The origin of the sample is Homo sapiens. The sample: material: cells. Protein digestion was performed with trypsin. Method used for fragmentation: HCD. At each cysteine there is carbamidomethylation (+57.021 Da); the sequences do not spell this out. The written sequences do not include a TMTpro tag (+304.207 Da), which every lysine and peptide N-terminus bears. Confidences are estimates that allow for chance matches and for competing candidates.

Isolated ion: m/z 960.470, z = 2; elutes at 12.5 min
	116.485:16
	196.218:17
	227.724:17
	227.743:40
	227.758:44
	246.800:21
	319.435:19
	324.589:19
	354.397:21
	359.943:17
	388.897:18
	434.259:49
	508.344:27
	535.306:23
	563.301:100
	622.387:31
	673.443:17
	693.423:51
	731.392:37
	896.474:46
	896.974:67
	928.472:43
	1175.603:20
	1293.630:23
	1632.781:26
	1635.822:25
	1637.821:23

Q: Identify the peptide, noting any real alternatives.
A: EEPAM[Oxidation]SM[Oxidation]DANGK
ID confidence: near certain

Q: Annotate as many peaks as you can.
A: b2 at 563.301, y4 at 693.423, b1 at 434.259, p-CH4SO++ at 928.472, b4 at 731.392, y3 at 622.387, y2 at 508.344, a2 at 535.306

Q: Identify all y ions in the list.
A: y2, y3 and y4.

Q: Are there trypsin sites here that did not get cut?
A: None present.

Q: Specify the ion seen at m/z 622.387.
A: m/z 622.387 is due to y3, that is, the last 3 residues (NGK), charge 1+.

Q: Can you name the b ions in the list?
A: b1, b2 and b4.